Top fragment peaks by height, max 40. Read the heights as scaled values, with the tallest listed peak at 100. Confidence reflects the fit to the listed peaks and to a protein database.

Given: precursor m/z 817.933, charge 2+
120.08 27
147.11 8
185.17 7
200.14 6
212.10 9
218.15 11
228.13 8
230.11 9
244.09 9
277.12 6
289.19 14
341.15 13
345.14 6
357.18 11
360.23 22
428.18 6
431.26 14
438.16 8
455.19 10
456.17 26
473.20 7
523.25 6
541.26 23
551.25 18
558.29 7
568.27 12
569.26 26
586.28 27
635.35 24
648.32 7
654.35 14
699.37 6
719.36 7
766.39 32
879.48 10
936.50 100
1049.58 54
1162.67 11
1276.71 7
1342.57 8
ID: AGTENLIGIMGFAAAAK
Match confidence: near certain
Mods: none
Matched intensity: 83%
Bond coverage: 13 of 16
Order not shown by the fragments: A1-T3, G11-F12
Assignments: 120.08 = Imm-F, 147.11 = y1, 200.14 = y2-H2O, 212.10 = b3-H2O, 218.15 = y2, 228.13 = internal NL, 230.11 = b3, 244.09 = internal EN, 289.19 = y3, 341.15 = b4-H2O, 345.14 = internal TEN, 357.18 = internal ENL, 360.23 = y4, 431.26 = y5, 455.19 = b5-H2O, 456.17 = b5-NH3, 473.20 = b5, 558.29 = a6, 568.27 = b6-H2O, 569.26 = b6-NH3, 586.28 = b6, 635.35 = y7, 699.37 = b7, 766.39 = y8, 879.48 = y9, 936.50 = y10, 1049.58 = y11, 1162.67 = y12, 1276.71 = y13

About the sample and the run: The material is from Paracoccus denitrificans PD1222. Experimental condition: strain: PD1222; material: cells; time: mid-exponential phase; extract: SDS lysate, tryptic peptides (SP3). The proteins had been digested by trypsin. What were the spectra measured on? Q Exactive.